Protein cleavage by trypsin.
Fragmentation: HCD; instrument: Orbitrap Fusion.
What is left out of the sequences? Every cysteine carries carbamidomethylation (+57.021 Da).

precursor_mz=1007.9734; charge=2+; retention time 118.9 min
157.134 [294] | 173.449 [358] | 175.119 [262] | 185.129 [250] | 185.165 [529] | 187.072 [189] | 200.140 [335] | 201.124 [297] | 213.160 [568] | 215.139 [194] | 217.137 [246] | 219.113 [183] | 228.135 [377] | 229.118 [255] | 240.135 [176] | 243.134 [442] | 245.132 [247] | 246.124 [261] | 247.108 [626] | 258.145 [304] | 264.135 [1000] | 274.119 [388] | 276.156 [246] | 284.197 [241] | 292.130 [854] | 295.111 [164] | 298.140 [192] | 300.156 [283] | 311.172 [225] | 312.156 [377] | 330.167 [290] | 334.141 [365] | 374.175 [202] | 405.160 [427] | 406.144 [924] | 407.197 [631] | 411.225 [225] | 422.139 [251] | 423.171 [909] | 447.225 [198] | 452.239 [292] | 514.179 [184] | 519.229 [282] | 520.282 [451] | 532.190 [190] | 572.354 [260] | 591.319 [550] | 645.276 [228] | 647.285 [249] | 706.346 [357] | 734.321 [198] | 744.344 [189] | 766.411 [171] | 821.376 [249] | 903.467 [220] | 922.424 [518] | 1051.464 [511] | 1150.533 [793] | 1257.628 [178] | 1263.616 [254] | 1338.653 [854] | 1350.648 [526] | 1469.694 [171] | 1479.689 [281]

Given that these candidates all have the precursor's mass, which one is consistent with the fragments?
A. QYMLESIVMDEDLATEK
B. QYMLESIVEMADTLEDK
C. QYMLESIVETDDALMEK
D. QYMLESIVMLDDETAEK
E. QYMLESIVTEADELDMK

C. A count of matched b and y ions gives 8 for A, 8 for B, 14 for C, 8 for D and 8 for E.

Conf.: firm, 99%
Identified fragments: 157.134 int. AL-CO, 185.129 int. AL, 185.165 int. IV-CO, 187.072 int. DA, 201.124 int. SI, 213.160 int. IV, 215.139 int. LE-CO, 217.137 int. ML-CO, 229.118 int. VE, 243.134 int. LE, 245.132 int. ML, 258.145 y(2)-H2O, 264.135 a(2), 274.119 b(2)-H2O, 276.156 y(2), 292.130 b(2), 295.111 int. YM, 300.156 int. DAL, 312.156 int. LES-H2O, 330.167 int. LES, 374.175 int. MLE, 405.160 b(3)-H2O, 406.144 b(3)-NH3, 407.197 y(3), 423.171 b(3), 519.229 b(4)-NH3, 520.282 y(4), 591.319 y(5), 647.285 b(5)-H2O, 706.346 y(6), 734.321 b(6)-H2O, 821.376 y(7), 922.424 y(8), 1051.464 y(9), 1150.533 y(10), 1263.616 y(11), 1350.648 y(12), 1479.689 y(13)